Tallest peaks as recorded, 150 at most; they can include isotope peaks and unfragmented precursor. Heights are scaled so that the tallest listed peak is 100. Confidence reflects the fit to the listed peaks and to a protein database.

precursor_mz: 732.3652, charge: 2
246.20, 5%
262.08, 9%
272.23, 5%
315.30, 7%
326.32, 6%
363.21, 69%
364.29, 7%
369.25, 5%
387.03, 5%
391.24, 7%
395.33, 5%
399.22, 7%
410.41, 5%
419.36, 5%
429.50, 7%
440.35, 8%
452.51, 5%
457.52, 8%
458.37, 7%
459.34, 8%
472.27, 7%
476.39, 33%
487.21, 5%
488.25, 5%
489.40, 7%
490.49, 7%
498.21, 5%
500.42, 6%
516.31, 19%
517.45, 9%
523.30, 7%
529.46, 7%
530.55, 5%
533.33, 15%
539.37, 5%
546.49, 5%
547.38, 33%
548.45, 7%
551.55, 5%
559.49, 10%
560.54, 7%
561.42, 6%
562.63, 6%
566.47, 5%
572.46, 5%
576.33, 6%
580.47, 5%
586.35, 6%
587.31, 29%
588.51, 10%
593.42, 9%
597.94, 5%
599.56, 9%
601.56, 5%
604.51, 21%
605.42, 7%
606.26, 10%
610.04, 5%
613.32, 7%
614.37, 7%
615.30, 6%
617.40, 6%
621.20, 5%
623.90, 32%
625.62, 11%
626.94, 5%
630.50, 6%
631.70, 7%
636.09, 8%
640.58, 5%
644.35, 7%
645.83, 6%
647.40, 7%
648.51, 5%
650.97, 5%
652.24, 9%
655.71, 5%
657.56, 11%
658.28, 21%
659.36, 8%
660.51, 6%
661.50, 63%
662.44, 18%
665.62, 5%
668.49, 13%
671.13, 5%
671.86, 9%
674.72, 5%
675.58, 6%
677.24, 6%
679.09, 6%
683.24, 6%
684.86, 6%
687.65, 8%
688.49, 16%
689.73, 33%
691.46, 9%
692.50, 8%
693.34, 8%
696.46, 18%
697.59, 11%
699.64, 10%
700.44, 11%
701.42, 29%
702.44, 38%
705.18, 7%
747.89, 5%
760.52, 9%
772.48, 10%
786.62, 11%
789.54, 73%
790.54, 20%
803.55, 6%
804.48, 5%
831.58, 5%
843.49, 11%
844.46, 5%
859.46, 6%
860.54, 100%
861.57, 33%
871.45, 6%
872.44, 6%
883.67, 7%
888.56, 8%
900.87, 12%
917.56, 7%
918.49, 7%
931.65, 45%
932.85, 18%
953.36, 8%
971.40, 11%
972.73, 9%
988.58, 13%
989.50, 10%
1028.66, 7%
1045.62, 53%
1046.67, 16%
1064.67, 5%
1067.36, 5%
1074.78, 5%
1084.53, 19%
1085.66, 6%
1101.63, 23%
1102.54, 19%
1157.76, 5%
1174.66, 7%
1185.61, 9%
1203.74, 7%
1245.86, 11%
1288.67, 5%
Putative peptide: AFAENAAQNAITSR, 0.99
Mods: none
Chemical formula: C61H98N20O22
Error: -0.4 ppm
Share of listed intensity explained: 50%
Bonds covered: 9 of 13
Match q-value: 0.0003
Fragment assignments:
363.21 y3
476.39 y4
547.38 y5
661.50 y6
789.54 y7
860.54 y8
931.65 y9
1045.62 y10
1245.86 y12
419.36 b4
533.33 b5
604.51 b6
803.55 b8
917.56 b9
988.58 b10
1101.63 b11
459.34 y4-NH3
772.48 y7-NH3
843.49 y8-NH3
1028.66 y10-NH3
272.23 b3-H2O
516.31 b5-NH3
586.35 b6-H2O
587.31 b6-NH3
658.28 b7-NH3
1084.53 b11-NH3
1185.61 b12-NH3
576.33 a6
364.29 y3 13C
548.45 y5 13C
588.51 b6-NH3 13C
605.42 b6 13C
659.36 b7-NH3 13C
662.44 y6 13C
790.54 y7 13C
844.46 y8-NH3 13C
861.57 y8 13C
989.50 b10 13C
1046.67 y10 13C
1085.66 b11-NH3 13C
1102.54 b11 13C

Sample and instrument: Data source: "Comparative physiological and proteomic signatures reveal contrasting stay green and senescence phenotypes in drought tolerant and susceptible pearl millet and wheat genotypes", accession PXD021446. The study covers Triticum aestivum and [Pennisetum] glaucum subsp. monodii. Recorded for this sample: extract: total protein, SDS-PAGE pre-fractionated, in-gel tryptic digest. Proteins were cut into peptides with trypsin. Tandem mass spectra were obtained on LTQ Orbitrap Elite by means of CID fragmentation. Fragment tolerance: 0.5 m/z.